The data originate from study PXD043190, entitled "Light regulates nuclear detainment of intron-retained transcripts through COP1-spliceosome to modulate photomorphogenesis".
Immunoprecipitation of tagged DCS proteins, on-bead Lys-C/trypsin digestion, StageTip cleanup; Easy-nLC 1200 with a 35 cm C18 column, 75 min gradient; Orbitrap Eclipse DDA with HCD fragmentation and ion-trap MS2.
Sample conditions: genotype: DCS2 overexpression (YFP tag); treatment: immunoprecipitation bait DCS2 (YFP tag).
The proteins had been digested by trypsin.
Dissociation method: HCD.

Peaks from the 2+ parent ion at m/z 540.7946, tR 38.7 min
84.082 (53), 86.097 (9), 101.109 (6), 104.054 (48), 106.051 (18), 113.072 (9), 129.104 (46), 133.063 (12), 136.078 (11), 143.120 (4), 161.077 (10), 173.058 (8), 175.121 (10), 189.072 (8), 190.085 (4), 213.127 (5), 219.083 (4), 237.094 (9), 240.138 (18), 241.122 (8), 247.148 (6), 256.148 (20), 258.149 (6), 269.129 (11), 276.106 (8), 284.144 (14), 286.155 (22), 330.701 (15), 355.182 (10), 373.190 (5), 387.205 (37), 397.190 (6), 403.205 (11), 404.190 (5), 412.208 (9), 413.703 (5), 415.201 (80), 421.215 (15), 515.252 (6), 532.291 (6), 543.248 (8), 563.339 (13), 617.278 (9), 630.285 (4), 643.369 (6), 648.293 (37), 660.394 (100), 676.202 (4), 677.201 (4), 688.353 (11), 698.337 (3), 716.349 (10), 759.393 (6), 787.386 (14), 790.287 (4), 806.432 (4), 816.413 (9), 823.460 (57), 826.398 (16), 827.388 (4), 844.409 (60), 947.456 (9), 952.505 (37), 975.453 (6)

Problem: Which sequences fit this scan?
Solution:
  KEYPGAFIR (99%)

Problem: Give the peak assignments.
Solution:
84.08 → immonium K-NH3
86.10 → immonium L/I
101.11 → a1
136.08 → immonium Y
175.12 → y1
240.14 → b2-H2O
241.12 → b2-NH3
258.15 → b2
330.70 → y6^2+
373.19 → int. PGAF
403.21 → b3-H2O
404.19 → b3-NH3
421.22 → b3
532.29 → parent-NH3^2+
563.34 → y5
643.37 → y6-NH3
660.39 → y6
806.43 → y7-NH3
823.46 → y7
952.51 → y8

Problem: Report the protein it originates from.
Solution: Ribulose bisphosphate carboxylase small subunit 2B, chloroplastic (RBCS-2B, P10797), residues 147 to 155; the same sequence is also encoded elsewhere (other genes: 4).

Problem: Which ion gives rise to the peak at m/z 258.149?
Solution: m/z 258.149 is b2: the first 2 residues (KE), charge 1+.

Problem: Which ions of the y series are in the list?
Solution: y1, y5, y6, y7 and y8.